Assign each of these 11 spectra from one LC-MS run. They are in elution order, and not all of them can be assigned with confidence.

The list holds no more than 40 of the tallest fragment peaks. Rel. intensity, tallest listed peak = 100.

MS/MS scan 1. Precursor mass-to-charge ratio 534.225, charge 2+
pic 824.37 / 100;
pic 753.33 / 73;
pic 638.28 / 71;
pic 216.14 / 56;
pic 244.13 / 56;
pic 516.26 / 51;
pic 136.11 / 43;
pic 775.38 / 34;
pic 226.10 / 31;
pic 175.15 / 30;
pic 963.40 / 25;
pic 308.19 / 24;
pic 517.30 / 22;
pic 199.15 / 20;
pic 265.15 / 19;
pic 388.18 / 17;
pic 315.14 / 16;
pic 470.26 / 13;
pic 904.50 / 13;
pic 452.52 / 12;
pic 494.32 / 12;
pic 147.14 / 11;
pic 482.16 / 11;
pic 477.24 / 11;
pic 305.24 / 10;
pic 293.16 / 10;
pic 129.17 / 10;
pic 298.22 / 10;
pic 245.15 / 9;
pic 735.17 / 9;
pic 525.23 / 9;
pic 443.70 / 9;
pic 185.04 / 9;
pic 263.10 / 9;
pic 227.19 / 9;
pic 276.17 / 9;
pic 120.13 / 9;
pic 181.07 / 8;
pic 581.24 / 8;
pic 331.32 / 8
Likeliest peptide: NEADGSW[Dioxidation]TR
Est. probability: 0.85
Annotation:
mz,ion
175.15,y1+
276.17,y2+
494.32,y3+
581.24,y4+
638.28,y5+
753.33,y6+
824.37,y7+
244.13,b2+
315.14,b3+
226.10,b2-H2O+
298.22,b3-NH3+
470.26,b5-NH3+
216.14,a2+
477.24,y3-NH3+ or y8++
525.23,p-H2O++

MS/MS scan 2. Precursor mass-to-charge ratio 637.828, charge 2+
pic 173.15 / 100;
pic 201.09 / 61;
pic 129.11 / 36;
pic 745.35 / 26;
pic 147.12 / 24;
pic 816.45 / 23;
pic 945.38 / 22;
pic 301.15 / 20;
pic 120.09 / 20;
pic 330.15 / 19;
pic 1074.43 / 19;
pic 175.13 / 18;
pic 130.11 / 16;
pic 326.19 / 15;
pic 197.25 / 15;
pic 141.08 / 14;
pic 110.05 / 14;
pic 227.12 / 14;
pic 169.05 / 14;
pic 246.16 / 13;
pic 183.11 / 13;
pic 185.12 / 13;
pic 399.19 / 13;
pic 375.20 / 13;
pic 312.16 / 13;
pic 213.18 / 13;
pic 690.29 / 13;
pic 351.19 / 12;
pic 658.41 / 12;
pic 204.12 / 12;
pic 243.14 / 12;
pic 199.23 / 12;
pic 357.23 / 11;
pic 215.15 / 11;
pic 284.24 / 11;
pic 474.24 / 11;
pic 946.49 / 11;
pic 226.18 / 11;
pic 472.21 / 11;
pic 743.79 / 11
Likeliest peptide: SLEEAGAE[Methyl]VEVK
Est. probability: 0.85
Annotation:
mz,ion
147.12,y1+
246.16,y2+
375.20,y3+
474.24,y4+
745.35,y7+
816.45,y8+
945.38,y9+
1074.43,y10+
201.09,b2+
330.15,b3+
658.41,b7+
129.11,y1-H2O+
357.23,y3-H2O+
183.11,b2-H2O+
312.16,b3-H2O+
173.15,a2+
946.49,y9+ isotope

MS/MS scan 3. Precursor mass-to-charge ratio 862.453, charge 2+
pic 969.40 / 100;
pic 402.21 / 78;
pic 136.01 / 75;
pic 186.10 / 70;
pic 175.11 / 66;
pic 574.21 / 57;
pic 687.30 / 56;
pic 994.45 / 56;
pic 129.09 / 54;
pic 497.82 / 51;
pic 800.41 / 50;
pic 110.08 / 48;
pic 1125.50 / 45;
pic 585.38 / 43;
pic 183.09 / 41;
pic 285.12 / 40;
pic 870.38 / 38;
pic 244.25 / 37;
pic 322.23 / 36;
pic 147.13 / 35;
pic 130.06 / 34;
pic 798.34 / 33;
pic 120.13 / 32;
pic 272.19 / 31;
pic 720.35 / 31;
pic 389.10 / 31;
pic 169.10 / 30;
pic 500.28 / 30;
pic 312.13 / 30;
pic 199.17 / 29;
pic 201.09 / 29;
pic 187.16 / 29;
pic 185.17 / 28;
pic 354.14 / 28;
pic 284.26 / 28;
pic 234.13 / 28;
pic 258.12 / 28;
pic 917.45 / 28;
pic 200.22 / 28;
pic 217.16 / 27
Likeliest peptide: ANVSQVMH[Carbamidomethyl]IIGDVAGR
Est. probability: 0.75
Annotation:
mz,ion
175.11,y1+
402.21,y4+
574.21,y6+
687.30,y7+
800.41,y8+
994.45,y9+
497.82,y9++
1125.50,y10+
720.35,y13++
186.10,b2+
285.12,b3+
500.28,b5+
169.10,b2-NH3+
354.14,b4-H2O+

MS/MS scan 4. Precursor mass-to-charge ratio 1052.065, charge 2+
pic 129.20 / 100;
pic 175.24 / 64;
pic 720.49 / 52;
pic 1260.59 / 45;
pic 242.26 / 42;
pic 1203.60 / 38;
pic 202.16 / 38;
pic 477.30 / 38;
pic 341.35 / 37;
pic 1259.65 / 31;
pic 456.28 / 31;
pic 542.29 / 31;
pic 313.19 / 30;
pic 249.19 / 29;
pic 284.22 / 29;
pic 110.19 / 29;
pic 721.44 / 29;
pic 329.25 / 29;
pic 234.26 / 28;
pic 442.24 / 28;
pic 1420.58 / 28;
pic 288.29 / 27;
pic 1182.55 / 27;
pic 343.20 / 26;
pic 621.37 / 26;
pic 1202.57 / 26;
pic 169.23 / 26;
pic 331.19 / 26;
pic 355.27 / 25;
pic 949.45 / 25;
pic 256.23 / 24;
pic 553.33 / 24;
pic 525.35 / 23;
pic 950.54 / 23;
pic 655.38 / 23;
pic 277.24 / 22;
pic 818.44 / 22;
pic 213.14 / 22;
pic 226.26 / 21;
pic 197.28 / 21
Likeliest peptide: LKVDNLC[Carbamidomethyl]GPGVNDVSFVLR isolated at M+1
Est. probability: 0.90
Annotation:
mz,ion
175.24,y1+
288.29,y2+
621.37,y5+
720.49,y6+
949.45,y8+
1202.57,y11+
1259.65,y12+
242.26,b2+
341.35,b3+
456.28,b4+
818.44,y7-NH3+
553.33,b5-NH3+
313.19,a3+
542.29,a5+
655.38,a6+
721.44,y6+ isotope

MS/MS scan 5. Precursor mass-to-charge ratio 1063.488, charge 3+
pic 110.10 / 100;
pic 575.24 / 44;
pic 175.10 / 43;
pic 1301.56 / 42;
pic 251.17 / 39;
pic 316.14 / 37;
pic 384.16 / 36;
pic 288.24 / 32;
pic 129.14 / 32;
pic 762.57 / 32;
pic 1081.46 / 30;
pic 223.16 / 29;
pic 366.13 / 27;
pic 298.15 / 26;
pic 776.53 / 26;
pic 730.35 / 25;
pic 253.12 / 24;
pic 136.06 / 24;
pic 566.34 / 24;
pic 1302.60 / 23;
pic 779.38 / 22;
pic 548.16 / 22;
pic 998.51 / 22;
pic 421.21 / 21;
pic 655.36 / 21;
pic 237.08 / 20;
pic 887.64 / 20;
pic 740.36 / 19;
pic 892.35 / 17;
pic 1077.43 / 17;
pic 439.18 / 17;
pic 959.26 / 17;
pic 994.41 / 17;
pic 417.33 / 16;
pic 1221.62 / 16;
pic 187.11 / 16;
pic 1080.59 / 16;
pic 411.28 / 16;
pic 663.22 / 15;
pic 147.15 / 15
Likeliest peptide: EWLHDSQM[Oxidation]DLHDIHIGYSSGAFSLQER isolated at M+1
Est. probability: 0.50
Alternatives: EWLHDSQ[Deamidated]M[Oxidation]DLHDIHIGYSSGAFSLQER (0.30)
Annotation (best match):
mz,ion
175.10,y1+
779.38,y6+
994.41,y9+
1081.46,y10+
1301.56,y12+
776.53,y14++
959.26,y17++
316.14,b2+
566.34,b4+
762.57,b12++
887.64,b14++
298.15,b2-H2O+
411.28,b3-H2O+
548.16,b4-H2O+
663.22,b5-H2O+
288.24,a2+
740.36,a6+
110.10,immonium H
136.06,immonium Y
1302.60,y12+ isotope

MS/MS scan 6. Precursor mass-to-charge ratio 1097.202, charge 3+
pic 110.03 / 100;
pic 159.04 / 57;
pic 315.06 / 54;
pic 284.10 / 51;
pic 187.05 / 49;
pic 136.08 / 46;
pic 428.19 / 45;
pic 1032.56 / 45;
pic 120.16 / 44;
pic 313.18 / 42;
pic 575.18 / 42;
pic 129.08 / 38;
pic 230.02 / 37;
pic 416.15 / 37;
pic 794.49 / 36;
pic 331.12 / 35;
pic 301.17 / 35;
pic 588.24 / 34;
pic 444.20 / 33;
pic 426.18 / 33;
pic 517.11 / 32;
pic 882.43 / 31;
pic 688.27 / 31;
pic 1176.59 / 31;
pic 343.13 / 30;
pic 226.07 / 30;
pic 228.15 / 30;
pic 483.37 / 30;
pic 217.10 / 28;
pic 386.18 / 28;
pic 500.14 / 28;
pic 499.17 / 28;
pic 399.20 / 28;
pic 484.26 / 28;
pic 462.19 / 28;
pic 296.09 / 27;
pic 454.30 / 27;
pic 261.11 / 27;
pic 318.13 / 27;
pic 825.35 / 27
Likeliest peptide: YPGC[Carbamidomethyl]LFIAAC[Carbamidomethyl]TFYPDPTHPIHQLANQQK isolated at M+2
Est. probability: 0.60
Annotation:
mz,ion
517.11,y4+
588.24,y5+
1176.59,y10+
261.11,b2+
318.13,b3+
296.09,b5++
129.08,y1-H2O+
386.18,y3-NH3+
499.17,y4-H2O+
500.14,y4-NH3+
110.03,immonium H
120.16,immonium F
136.08,immonium Y

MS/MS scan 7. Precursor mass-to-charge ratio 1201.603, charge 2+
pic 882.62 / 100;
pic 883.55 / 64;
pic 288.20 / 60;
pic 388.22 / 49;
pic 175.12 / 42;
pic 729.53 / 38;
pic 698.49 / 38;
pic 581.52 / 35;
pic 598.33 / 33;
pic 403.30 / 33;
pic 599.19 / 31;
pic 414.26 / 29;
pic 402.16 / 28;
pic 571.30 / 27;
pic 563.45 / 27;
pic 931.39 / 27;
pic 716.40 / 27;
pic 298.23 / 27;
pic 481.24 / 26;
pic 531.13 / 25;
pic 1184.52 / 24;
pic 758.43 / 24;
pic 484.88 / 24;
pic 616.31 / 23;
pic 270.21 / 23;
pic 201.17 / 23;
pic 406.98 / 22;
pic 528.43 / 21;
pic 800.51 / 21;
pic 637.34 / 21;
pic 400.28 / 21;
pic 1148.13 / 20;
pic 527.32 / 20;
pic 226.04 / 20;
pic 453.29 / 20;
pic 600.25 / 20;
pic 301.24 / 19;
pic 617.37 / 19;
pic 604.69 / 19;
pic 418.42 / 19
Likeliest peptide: TTLNDAIIGVELDDMGPDKDLR isolated at M+1
Est. probability: 0.90
Annotation:
mz,ion
403.30,y3+
531.13,y4+
800.51,y7+
931.39,y8+
616.31,b6+
729.53,b7+
270.21,y2-H2O+
298.23,b3-H2O+
527.32,b5-H2O+
528.43,b5-NH3+
598.33,b6-H2O+
402.16,a4+
175.12,y1+ or a2+
288.20,y2+ or a3+

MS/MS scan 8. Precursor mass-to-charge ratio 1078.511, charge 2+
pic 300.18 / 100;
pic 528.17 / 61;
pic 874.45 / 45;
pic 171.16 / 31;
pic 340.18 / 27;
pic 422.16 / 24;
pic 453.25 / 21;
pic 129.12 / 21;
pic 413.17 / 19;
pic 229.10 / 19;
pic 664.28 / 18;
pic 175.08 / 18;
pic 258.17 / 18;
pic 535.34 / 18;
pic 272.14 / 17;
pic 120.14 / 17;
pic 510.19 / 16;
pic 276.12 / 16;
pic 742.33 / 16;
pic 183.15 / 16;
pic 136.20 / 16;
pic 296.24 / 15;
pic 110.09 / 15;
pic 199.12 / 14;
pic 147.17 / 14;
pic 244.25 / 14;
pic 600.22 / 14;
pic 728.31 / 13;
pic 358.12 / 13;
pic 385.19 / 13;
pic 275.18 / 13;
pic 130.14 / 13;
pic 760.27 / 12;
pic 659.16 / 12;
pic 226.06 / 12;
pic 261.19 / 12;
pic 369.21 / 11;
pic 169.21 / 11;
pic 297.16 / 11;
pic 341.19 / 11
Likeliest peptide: [Delta:H(2)C(2)]-SGEIDMTYNNMPIELFQK
Est. probability: 0.90
Annotation:
mz,ion
147.17,y1+
275.18,y2+
422.16,y3+
535.34,y4+
664.28,y5+
874.45,y7+
171.16,b2+
300.18,b3+
413.17,b4+
528.17,b5+
659.16,b6+
760.27,b7+
510.19,b5-H2O+
742.33,b7-H2O+
272.14,a3+
385.19,a4+
120.14,immonium F

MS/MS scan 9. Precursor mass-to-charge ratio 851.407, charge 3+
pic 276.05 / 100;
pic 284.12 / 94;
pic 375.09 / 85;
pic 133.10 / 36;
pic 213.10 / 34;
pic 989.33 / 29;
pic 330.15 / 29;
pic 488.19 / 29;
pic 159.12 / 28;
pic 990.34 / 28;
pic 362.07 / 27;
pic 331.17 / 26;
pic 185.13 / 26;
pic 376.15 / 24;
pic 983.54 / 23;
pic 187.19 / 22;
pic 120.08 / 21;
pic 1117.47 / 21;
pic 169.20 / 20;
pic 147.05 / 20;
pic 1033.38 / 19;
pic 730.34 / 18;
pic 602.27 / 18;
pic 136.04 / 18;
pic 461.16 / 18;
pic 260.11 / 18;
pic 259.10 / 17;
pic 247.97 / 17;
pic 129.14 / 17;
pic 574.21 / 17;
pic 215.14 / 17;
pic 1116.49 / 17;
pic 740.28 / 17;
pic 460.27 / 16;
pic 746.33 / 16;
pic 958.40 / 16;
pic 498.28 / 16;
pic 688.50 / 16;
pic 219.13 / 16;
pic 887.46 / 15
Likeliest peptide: DC[Carbamidomethyl]VLVDDMIDTGGTLC[Carbamidomethyl]K[Carbamidomethyl]AAEALK
Est. probability: 0.70
Annotation:
mz,ion
147.05,y1+
260.11,y2+
331.17,y3+
460.27,y4+
602.27,y6+
746.33,y14++
983.54,y18++
276.05,b2+
375.09,b3+
488.19,b4+
129.14,y1-H2O+
247.97,a2+
1033.38,a9+ or y19++
376.15,b3+ isotope

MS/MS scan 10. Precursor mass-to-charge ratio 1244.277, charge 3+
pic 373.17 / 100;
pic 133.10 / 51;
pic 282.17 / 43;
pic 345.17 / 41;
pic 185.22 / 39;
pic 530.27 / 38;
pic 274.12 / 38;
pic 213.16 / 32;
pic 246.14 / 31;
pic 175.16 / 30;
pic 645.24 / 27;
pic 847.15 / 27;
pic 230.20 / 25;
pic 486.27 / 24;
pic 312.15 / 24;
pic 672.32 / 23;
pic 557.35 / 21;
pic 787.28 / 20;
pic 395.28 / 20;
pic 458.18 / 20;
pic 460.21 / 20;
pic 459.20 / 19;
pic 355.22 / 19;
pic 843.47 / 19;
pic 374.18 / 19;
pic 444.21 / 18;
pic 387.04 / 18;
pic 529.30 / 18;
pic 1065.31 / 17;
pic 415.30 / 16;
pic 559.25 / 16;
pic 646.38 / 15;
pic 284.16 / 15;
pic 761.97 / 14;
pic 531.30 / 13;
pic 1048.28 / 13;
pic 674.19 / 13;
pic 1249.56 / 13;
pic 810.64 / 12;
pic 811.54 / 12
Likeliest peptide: VLC[Carbamidomethyl]LADDEQDALTQLAAVLAVGSQALW[Dioxidation]SDDAFHR
Est. probability: 0.40
Annotation:
mz,ion
175.16,y1+
312.15,y2+
459.20,y3+
230.20,y3++
530.27,y4+
645.24,y5+
1065.31,y8+
1249.56,y10+
213.16,b2+
373.17,b3+
486.27,b4+
557.35,b5+
672.32,b6+
787.28,b7+
843.47,b15++
355.22,b3-H2O+
185.22,a2+
345.17,a3+
529.30,a5+
374.18,b3+ isotope
531.30,y4+ isotope
646.38,y5+ isotope

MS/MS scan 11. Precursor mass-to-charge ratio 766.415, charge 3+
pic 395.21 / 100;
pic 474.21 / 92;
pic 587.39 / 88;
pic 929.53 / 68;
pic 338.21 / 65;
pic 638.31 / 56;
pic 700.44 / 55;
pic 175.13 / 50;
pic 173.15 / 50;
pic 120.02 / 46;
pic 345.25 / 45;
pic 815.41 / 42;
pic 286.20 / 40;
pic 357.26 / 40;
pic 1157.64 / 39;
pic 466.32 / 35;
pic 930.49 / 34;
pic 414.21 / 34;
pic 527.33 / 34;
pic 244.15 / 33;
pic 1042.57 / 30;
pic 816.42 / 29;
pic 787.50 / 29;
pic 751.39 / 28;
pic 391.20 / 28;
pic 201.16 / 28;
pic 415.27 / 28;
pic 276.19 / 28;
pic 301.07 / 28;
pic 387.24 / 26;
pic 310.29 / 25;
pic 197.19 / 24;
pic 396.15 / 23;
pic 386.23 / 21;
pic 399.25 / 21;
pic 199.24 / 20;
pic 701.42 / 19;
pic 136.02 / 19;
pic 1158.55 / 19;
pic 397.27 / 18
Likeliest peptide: AGDFRSNLHRGGVASIATITPR isolated at M+1
Est. probability: 0.55
Alternatives: ITLAQQWQAGDSIWSRPAIR (0.05)
Annotation (best match):
mz,ion
175.13,y1+
587.39,y5+
386.23,y7++
929.53,y9+
244.15,b3+
391.20,b4+
120.02,immonium F
930.49,y9+ isotope

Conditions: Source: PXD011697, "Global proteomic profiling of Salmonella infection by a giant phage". The material is from Salmonella phage SPN3US. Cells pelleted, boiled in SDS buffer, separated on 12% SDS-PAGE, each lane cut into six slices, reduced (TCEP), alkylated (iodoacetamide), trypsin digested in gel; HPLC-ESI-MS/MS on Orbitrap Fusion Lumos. Sample details: material: cells; medium: M9CA medium with glucose. The proteins had been digested by trypsin. Instrument for these spectra: Orbitrap Fusion Lumos. The fragment scans are low resolution (about ±0.5 m/z).